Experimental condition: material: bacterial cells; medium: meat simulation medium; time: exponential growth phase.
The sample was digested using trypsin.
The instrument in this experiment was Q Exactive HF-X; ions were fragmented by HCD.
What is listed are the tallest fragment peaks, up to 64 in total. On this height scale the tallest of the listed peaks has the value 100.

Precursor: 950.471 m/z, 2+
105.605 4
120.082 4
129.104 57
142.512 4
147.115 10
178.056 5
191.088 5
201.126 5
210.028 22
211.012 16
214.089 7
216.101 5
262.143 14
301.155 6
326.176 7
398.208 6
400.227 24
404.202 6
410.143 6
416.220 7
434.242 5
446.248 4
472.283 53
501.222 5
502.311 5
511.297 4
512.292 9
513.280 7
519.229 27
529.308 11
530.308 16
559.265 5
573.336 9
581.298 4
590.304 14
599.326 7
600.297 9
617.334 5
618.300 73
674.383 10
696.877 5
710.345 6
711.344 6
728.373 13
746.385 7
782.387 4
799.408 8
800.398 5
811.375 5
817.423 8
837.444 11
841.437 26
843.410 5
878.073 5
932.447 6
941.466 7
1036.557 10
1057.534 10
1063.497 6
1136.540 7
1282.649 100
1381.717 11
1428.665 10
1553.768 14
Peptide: SMKGDVPQGYYTTPLDK [firm, 99%]
Modifications: none
Calculated mass: 1898.9084 Da
Share of listed intensity explained: 65%
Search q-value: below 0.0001
Precursor neutral mass: 1898.927 Da
Assigned peaks: y1-H2O 129.104; y1 147.115; a2 191.088; y2 262.143; internal-KGD 301.155; internal-PLD 326.176; internal-KGDV 400.227; b4 404.202; y4 472.283; b5-H2O 501.222; b5 519.229; y5 573.336; a6 590.304; b6 618.300; y6 674.383; y7 837.444; y15(2+) 841.437; b8 843.410; precursor-H2O(2+) 941.466; y9 1057.534; b10 1063.497; y11 1282.649; y12 1381.717; b13 1428.665; y14 1553.768